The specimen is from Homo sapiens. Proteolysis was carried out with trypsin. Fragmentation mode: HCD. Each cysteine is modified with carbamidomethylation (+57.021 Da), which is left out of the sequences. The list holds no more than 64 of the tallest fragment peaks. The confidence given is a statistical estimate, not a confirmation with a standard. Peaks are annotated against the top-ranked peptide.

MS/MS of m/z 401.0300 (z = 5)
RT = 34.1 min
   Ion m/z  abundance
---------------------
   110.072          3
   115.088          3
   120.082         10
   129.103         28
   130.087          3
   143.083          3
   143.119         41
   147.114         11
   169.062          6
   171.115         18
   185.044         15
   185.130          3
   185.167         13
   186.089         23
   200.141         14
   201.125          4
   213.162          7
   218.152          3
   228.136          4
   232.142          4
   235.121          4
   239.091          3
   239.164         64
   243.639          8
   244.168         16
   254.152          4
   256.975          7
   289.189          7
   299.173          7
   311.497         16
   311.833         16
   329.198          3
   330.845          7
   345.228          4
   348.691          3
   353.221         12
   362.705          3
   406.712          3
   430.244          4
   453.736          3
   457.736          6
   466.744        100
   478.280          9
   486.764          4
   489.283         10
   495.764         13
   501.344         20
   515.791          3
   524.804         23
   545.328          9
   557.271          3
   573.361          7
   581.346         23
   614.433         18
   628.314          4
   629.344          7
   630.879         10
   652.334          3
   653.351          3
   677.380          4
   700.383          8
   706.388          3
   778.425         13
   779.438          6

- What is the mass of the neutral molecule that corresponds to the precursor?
  It is 2000.114 Da, since (m/z − 1.00728) × 5 gives that value.

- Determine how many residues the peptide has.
  A total of 20 residues.

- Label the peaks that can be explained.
  129.103	y1-H2O
524.804	y10^2+
581.346	y11^2+
244.168	y2
778.425	y7
147.114	y1
489.283	y9^2+
630.879	y12^2+
478.280	y4
628.314	b7
254.152	b3-NH3
677.380	y6
143.083	b2
130.087	y1-NH3
115.088	a2
110.072	immonium H
515.791	y10-H2O^2+

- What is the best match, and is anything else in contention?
  AAKDGANIVIAAKTAQPHPK (confidence 90%)

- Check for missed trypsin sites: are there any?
  2; cleavage was missed after K3 and K13.

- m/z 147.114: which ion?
  That peak, m/z 147.114, is y1: the last residue (K), charge 1+.

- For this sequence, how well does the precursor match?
  The expected m/z is 401.0306, making the error -1.5 ppm.

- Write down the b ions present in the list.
  b2 and b7.